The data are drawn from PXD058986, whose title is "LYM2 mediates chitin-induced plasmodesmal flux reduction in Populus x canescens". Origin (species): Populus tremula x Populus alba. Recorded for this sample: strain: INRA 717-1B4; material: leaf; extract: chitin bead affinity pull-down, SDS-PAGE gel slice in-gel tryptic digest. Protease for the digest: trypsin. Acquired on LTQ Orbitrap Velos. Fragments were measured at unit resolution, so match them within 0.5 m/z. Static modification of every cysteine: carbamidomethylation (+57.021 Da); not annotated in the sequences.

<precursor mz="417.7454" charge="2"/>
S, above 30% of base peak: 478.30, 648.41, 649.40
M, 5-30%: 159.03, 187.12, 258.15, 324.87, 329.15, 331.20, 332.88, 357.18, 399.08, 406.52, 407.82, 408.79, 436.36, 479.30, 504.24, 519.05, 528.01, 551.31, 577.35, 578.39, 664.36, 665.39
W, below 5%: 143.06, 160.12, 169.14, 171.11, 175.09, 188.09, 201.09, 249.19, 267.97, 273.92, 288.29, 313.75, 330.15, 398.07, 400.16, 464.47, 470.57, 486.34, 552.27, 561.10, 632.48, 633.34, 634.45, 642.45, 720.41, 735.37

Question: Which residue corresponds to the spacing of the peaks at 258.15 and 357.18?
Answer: Observed difference: 99.03. Matching residue: valine (V). Residue mass: 99.07.

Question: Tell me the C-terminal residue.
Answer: Arginine, i.e. R.

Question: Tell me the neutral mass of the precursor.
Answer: 833.476 Da, the result of (m/z minus 1.00728) times 2.

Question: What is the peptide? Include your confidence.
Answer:
1) SVAVFGVR, probability 0.99

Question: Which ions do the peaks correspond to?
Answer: 175.09 y1, 331.20 y3, 478.30 y4, 577.35 y5, 648.41 y6, 324.87 y6^2, 187.12 b2, 258.15 b3, 357.18 b4, 504.24 b5, 486.34 b5-H2O, 159.03 a2, 408.79 prec-H2O^2, 479.30 y4 13C, 578.39 y5 13C, 649.40 y6 13C

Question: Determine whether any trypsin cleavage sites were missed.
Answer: Missed sites: 0.